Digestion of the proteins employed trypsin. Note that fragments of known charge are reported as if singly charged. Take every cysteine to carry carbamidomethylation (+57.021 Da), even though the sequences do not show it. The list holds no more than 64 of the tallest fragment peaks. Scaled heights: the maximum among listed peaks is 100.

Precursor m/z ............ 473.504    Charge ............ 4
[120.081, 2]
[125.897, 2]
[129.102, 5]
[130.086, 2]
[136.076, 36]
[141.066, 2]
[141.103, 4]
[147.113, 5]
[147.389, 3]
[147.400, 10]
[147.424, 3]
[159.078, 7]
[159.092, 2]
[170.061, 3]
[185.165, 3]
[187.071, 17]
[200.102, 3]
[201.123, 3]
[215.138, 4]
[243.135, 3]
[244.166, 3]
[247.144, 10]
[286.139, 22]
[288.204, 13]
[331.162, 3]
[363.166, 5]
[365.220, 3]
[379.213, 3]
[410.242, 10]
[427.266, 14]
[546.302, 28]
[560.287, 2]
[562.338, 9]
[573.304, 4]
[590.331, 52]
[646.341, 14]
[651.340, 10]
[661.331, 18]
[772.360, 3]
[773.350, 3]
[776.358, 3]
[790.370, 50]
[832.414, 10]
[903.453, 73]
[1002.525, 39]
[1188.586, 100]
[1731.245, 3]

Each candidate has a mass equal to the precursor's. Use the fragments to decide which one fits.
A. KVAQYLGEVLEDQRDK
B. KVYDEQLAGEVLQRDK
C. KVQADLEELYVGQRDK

Option A: KVAQYLGEVLEDQRDK.

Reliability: very high
Fragment assignments:
147.11 y1 +K
546.30 y4 +QRD
661.33 y5 +D
331.16 y5^2+
790.37 y6 +E
903.45 y7 +L
1002.53 y8 +V
1188.59 y10 +GE
651.34 y11^2+ +L
832.41 y14^2+ +AQY
427.27 b4
590.33 b5 +Y
129.10 y1-H2O
130.09 y1-NH3
772.36 y6-H2O
773.35 y6-NH3
141.10 b3-H2O^2+
410.24 b4-NH3
573.30 b5-NH3
562.34 a5
159.08 int. GE-CO
187.07 int. GE
200.10 int. AQ
215.14 int. LE-CO
243.14 int. LE
286.14 int. GEV
363.17 int. AQY
136.08 immonium Y